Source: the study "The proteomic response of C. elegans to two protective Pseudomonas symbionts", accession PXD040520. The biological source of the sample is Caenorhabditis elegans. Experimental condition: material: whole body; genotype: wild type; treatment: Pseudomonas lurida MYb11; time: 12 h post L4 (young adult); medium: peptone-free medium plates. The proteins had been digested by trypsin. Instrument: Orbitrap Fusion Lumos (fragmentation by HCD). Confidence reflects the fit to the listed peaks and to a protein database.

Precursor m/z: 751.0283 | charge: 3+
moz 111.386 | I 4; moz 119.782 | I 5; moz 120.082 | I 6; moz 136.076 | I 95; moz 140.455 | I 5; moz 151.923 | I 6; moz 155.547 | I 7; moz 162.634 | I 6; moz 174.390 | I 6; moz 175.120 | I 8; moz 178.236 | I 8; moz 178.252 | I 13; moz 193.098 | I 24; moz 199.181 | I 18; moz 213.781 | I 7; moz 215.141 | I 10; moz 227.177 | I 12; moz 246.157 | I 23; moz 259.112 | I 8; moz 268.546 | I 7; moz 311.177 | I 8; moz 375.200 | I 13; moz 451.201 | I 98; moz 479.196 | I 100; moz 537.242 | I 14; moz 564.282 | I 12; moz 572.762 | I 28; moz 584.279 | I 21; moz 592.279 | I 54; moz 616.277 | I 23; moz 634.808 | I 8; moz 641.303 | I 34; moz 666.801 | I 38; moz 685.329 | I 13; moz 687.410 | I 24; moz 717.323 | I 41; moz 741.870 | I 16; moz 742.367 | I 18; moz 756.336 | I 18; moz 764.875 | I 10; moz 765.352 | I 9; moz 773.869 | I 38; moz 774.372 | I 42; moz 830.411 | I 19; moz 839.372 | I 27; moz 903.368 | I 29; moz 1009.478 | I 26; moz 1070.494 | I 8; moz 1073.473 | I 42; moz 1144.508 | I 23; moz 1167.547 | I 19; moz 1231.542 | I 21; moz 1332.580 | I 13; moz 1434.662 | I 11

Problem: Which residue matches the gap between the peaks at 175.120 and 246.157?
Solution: Gap 71.037: alanine (A), residue mass 71.037.

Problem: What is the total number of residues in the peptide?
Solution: Residues: 20.

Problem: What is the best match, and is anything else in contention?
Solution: (pyro)-QFGYLILTTSAGIM(ox)DHEEAR - near certain, 99%

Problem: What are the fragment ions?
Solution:
479.196  b(4)
451.201  a(4)
136.076  imm(Y)
592.279  b(5)
774.372  y(14)++ isotope
1073.473  y(9)
717.323  y(13)++
666.801  y(12)++
773.869  y(14)++
641.303  y(5)
903.368  y(7)
572.762  y(10)++
839.372  y(7)-CH4SO
1009.478  y(9)-CH4SO
246.157  y(2)
616.277  y(11)++
1144.508  y(10)
584.279  y(11)-CH4SO++
1231.542  y(11)
830.411  y(15)++
1167.547  y(11)-CH4SO
756.336  y(6)
199.181  LI-CO internal
742.367  y(14)-CH4SO++ isotope
741.870  y(14)-CH4SO++
537.242  y(9)++
685.329  y(13)-CH4SO++
1332.580  y(12)
375.200  y(3)
564.282  a(5)
227.177  LI internal
215.141  LT internal
765.352  y(14)-NH3++
259.112  b(2)
175.120  y(1)
120.082  imm(F)

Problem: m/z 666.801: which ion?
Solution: m/z 666.801 corresponds to y(12)++, i.e. the last 12 residues (TSAGIMDHEEAR), charge 2+.

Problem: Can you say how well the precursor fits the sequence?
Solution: Expected m/z 751.0282; deviation +0.2 ppm.

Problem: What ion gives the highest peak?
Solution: m/z 479.196, ion b(4), the first 4 residues (QFGY), charge 1+.